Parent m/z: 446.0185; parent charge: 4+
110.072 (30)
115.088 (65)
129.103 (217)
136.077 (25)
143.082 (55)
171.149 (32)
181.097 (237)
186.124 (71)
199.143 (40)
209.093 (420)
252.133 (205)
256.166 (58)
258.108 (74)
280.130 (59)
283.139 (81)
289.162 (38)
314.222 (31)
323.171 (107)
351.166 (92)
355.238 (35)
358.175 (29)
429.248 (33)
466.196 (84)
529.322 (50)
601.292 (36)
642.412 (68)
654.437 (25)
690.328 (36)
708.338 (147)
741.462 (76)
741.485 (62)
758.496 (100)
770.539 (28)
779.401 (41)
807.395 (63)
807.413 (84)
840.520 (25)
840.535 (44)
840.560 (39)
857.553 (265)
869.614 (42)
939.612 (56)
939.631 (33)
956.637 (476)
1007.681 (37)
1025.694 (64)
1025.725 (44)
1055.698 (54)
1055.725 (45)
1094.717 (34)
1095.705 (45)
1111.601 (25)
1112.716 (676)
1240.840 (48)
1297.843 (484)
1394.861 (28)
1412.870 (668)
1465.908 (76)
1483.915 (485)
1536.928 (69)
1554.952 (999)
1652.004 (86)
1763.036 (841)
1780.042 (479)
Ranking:
  EPAADGKGVVVVIKRRS [0.99]
Modifications: none
Formula: C77H137N25O23
Calculated mass: 1780.0319 Da
Precursor error: +7.3 ppm
Share of listed intensity explained: 67%
Cleavages seen: 11 of 16
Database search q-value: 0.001
Protein match: Large ribosomal subunit protein eL28 (RPL28, P46779)
Species: Homo sapiens
Order taken from the database: V12-S17
Interpreted peaks: y15 = 1554.95, y10 = 1112.72, y13 = 1412.87, y14 = 1483.92, y12 = 1297.84, y8 = 956.64, b2-H2O = 209.09, y7 = 857.55, b8-H2O = 708.34, y6 = 758.50, b4-H2O = 351.17, y16 = 1652.00, b5-H2O = 466.20, y14-H2O = 1465.91, y6-NH3 = 741.46, internal AAD = 258.11, internal GK = 186.12, y15-H2O = 1536.93, y5-NH3 = 642.41, internal AA-CO = 115.09, b9-H2O = 807.40, b3-H2O = 280.13, internal GVV = 256.17, y8-NH3 = 939.61, internal AA = 143.08, y9 = 1055.70, y4-NH3 = 529.32, y11 = 1240.84, y10-NH3 = 1095.71, y7-NH3 = 840.54, internal VV = 199.14, y10-H2O = 1094.72, internal VV-CO = 171.15, internal DGKG = 358.18, y13-H2O = 1394.86

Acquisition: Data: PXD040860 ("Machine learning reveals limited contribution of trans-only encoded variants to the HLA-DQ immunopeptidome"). Biological source: Homo sapiens. Recorded for this sample: run type: fraction series; strain: IHW09090; material: HLA-homozygous B lymphoblastoid cells; medium: RPMI with 15% fetal bovine serum and sodium pyruvate; extract: HLA-DQ-bound peptides (SPVL3 antibody affinity eluate); fraction: RP-HPLC fraction 17. Protease treatment was omitted before the peptides were measured. Instrument used: TripleTOF 5600.